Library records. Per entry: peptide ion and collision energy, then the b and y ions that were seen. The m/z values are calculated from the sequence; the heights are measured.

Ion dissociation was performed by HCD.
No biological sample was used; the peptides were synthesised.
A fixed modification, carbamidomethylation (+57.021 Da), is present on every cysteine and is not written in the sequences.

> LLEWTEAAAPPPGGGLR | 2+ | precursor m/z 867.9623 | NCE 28
- 175.119 [4] "y1"
- 227.175 [41] "b2"
- 345.224 [3] "y3"
- 356.218 [49] "b3"
- 375.716 [4] "y8++"
- 402.246 [4] "y4"
- 542.297 [20] "b4"
- 556.320 [18] "y6"
- 643.345 [16] "b5"
- 653.373 [52] "y7"
- 750.426 [1000] "y8"
- 772.388 [16] "b6"
- 821.463 [252] "y9"
- 843.425 [31] "b7"
- 892.500 [175] "y10"
- 914.462 [54] "b8"
- 963.537 [130] "y11"
- 985.499 [52] "b9"
- 1092.580 [84] "y12"
- 1193.627 [83] "y13"
- 1379.707 [18] "y14"

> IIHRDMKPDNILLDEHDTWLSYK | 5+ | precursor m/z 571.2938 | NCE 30
- 147.113 [407] "y1"
- 227.175 [219] "b2"
- 310.176 [193] "y2"
- 397.208 [313] "y3"
- 510.292 [126] "y4"
- 525.256 [269] "y8++"
- 553.792 [173] "b9++"
- 589.777 [336] "y9++"
- 610.814 [778] "b10++"
- 647.291 [460] "y10++"
- 667.356 [777] "b11++"
- 696.353 [142] "y17+++"
- 696.372 [142] "y5"
- 703.833 [1000] "y11++"
- 719.697 [97] "b18+++"
- 723.898 [178] "b12++"
- 760.375 [736] "y12++"
- 766.403 [94] "b6"
- 797.419 [160] "y6"
- 894.498 [75] "b7"
- 912.446 [207] "y7"
- 1049.505 [84] "y8"

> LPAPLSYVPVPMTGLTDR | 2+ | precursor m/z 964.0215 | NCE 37
- 175.119 [172] "y1"
- 211.144 [271] "b2"
- 282.181 [76] "b3"
- 379.234 [46] "b4"
- 561.299 [36] "y5"
- 890.440 [226] "y8"
- 989.508 [42] "y9"
- 1086.561 [1000] "y10"
- 1185.630 [205] "y11"
- 1348.693 [105] "y12"
- 1435.725 [160] "y13"
- 1548.809 [29] "y14"
- 1645.862 [95] "y15"
- 1716.899 [69] "y16"

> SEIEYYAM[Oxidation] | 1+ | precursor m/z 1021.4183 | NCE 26
- 166.053 [342] "y1"
- 217.082 [162] "b2"
- 237.090 [591] "y2"
- 330.166 [254] "b3"
- 400.154 [1000] "y3"
- 459.209 [669] "b4"
- 563.217 [699] "y4"
- 622.272 [729] "b5"
- 692.260 [141] "y5"
- 785.335 [385] "b6"
- 805.344 [79] "y6"
- 856.372 [208] "b7"

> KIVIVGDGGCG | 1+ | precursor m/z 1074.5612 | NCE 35
- 236.070 [534] "y2"
- 242.186 [213] "b2"
- 293.091 [129] "y3"
- 341.255 [1000] "b3"
- 350.113 [201] "y4"
- 454.339 [923] "b4"
- 465.140 [124] "y5"
- 522.161 [675] "y6"
- 553.407 [990] "b5"
- 610.429 [156] "b6"
- 621.230 [833] "y7"
- 725.456 [443] "b7"
- 734.314 [281] "y8"
- 782.477 [96] "b8"
- 833.382 [63] "y9"
- 839.499 [134] "b9"
- 999.529 [99] "b10"

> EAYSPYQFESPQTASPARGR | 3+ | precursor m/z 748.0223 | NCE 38
- 175.119 [450] "y1"
- 201.087 [554] "b2"
- 232.140 [172] "y2"
- 364.150 [178] "b3"
- 408.228 [130] "y8++"
- 520.783 [457] "y10++"
- 564.299 [770] "y11++"
- 628.821 [320] "y12++"
- 643.363 [110] "y6"
- 702.355 [844] "y13++"
- 714.401 [53] "y7"
- 766.384 [541] "y14++"
- 815.448 [79] "y8"
- 847.916 [536] "y15++"
- 896.442 [1000] "y16++"
- 939.958 [295] "y17++"
- 1021.490 [105] "y18++"
- 1040.560 [143] "y10"
- 1127.592 [85] "y11"

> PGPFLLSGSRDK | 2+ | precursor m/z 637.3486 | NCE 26
- 147.113 [49] "y1"
- 155.081 [112] "b2"
- 252.134 [37] "b3"
- 262.140 [37] "y2"
- 399.203 [199] "b4"
- 418.241 [11] "y3"
- 438.251 [12] "y8++"
- 505.273 [33] "y4"
- 506.782 [8] "b10++"
- 511.785 [14] "y9++"
- 512.287 [399] "b5"
- 560.311 [1000] "y10++"
- 562.294 [225] "y5"
- 564.296 [261] "b11++"
- 588.822 [487] "y11++"
- 625.371 [284] "b6"
- 649.326 [704] "y6"
- 712.403 [93] "b7"
- 762.410 [726] "y7"
- 769.424 [10] "b8"
- 875.495 [333] "y8"
- 1012.557 [36] "b10"
- 1022.563 [93] "y9"
- 1119.616 [88] "y10"
- 1127.584 [38] "b11"
- 1176.637 [95] "y11"

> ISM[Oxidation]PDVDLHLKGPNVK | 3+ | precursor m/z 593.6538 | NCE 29
- 147.113 [37] "y1"
- 201.123 [53] "b2"
- 348.159 [18] "b3"
- 446.772 [20] "y8++"
- 457.277 [17] "y4"
- 503.314 [98] "y9++"
- 514.298 [85] "y5"
- 560.827 [10] "y10++"
- 610.362 [84] "y11++"
- 642.393 [58] "y6"
- 667.875 [51] "y12++"
- 716.401 [1000] "y13++"
- 755.477 [58] "y7"
- 789.919 [92] "y14++"
- 833.435 [157] "y15++"
- 892.536 [45] "y8"
- 1005.620 [24] "y9"
- 1120.647 [16] "y10"
- 1431.795 [6] "y13"

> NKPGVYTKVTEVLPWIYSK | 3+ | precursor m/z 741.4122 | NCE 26
- 147.113 [21] "y1"
- 234.145 [25] "y2"
- 243.145 [139] "b2"
- 340.198 [6] "b3"
- 397.208 [55] "y3"
- 397.216 [55] "y6++"
- 494.285 [30] "b9++"
- 496.288 [13] "b5"
- 510.292 [18] "y4"
- 544.809 [23] "b10++"
- 609.330 [23] "b11++"
- 658.864 [40] "b12++"
- 696.372 [5] "y5"
- 715.406 [82] "b13++"
- 731.919 [13] "y12++"
- 760.399 [13] "b7"
- 763.932 [5] "b14++"
- 793.424 [220] "y6"
- 856.972 [18] "b15++"
- 863.974 [26] "y14++"
- 888.494 [21] "b8"
- 906.508 [84] "y7"
- 913.509 [26] "y15++"
- 913.514 [26] "b16++"
- 942.019 [28] "y16++"
- 987.562 [8] "b9"
- 990.546 [1000] "y17++"
- 995.046 [12] "b17++"
- 1005.577 [55] "y8"
- 1038.562 [8] "b18++"
- 1134.619 [29] "y9"
- 1235.667 [78] "y10"
- 1334.735 [44] "y11"
- 1462.830 [15] "y12"
- 1563.878 [6] "y13"

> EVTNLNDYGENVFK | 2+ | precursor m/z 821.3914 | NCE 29
- 147.113 [218] "y1"
- 229.118 [300] "b2"
- 294.181 [388] "y2"
- 330.166 [96] "b3"
- 393.250 [91] "y3"
- 444.209 [146] "b4"
- 507.293 [197] "y4"
- 557.293 [215] "b5"
- 599.791 [28] "y10++"
- 636.335 [136] "y5"
- 656.812 [29] "y11++"
- 671.336 [23] "b6"
- 693.357 [479] "y6"
- 707.336 [61] "y12++"
- 786.363 [35] "b7"
- 856.420 [439] "y7"
- 971.447 [490] "y8"
- 1085.490 [1000] "y9"
- 1198.574 [355] "y10"
- 1312.617 [248] "y11"
- 1413.664 [229] "y12"

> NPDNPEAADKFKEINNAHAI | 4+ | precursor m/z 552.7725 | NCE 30
- 132.102 [325] "y1"
- 203.139 [205] "y2"
- 212.103 [144] "b2"
- 327.130 [129] "b3"
- 340.198 [116] "y3"
- 441.173 [115] "b4"
- 505.275 [69] "y9++"
- 514.607 [278] "y14+++"
- 578.809 [154] "y10++"
- 589.972 [1000] "y16+++"
- 627.987 [129] "y17+++"
- 639.321 [198] "y6"
- 666.329 [156] "y18+++"
- 698.680 [143] "y19+++"
- 700.370 [157] "y12++"
- 735.889 [192] "y13++"
- 752.405 [106] "y7"
- 771.407 [356] "y14++"
- 881.448 [79] "y8"
- 884.455 [178] "y16++"

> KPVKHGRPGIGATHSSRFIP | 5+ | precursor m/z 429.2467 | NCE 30
- 116.071 [1000] "y1"
- 226.155 [40] "b2"
- 229.155 [25] "y2"
- 325.223 [158] "b3"
- 422.227 [248] "y7++"
- 447.242 [188] "y13+++"
- 453.318 [31] "b4"
- 508.270 [24] "y9++"
- 518.283 [146] "y15+++"
- 532.324 [30] "y4"
- 563.969 [559] "y16+++"
- 599.862 [119] "b12++"
- 606.668 [339] "y17+++"
- 619.356 [221] "y5"
- 639.690 [109] "y18+++"
- 650.386 [34] "b13++"
- 670.359 [52] "y13++"
- 706.388 [710] "y6"
- 776.921 [69] "y15++"
- 843.447 [69] "y7"
- 845.450 [150] "y16++"